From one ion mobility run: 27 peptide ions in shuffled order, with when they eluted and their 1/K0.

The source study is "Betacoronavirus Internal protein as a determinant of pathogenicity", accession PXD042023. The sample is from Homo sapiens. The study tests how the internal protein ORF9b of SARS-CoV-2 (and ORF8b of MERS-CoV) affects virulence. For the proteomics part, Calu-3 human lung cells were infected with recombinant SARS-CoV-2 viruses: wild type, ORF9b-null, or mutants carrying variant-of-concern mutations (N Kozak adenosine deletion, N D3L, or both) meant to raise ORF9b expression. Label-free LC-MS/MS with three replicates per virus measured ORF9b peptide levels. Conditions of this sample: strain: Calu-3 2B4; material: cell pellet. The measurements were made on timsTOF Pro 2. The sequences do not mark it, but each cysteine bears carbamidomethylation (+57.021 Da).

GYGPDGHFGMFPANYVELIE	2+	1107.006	52.9	1.215
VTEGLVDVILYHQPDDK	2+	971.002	43.3	1.225
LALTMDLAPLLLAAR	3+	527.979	55.6	0.837
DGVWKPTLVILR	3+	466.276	43.6	0.799
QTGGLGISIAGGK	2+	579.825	29.7	0.893
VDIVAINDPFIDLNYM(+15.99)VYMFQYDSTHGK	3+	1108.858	55.0	1.110
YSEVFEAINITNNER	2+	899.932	41.5	1.177
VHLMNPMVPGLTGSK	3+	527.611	37.0	0.873
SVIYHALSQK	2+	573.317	18.1	0.882
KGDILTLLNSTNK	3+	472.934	36.8	0.793
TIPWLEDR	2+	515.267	38.6	0.844
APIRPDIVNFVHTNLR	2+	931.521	38.7	1.136
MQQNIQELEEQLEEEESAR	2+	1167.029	43.5	1.232
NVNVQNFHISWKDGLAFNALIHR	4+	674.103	44.9	0.893
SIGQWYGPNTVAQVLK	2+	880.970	45.1	1.110
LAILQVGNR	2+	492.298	32.8	0.812
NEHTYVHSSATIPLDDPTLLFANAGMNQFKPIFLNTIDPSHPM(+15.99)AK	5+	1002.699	51.6	1.164
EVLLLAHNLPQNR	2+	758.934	32.8	1.032
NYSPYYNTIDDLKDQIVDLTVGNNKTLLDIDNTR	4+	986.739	53.5	0.967
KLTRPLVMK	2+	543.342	13.6	0.880
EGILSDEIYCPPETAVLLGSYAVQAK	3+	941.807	52.7	1.162
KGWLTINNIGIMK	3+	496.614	41.7	0.782
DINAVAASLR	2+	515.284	34.1	0.883
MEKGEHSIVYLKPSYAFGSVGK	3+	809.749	32.8	0.965
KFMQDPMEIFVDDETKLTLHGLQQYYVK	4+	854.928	51.3	1.058
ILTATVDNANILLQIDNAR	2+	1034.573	47.8	1.208
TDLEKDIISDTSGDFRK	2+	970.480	34.5	1.124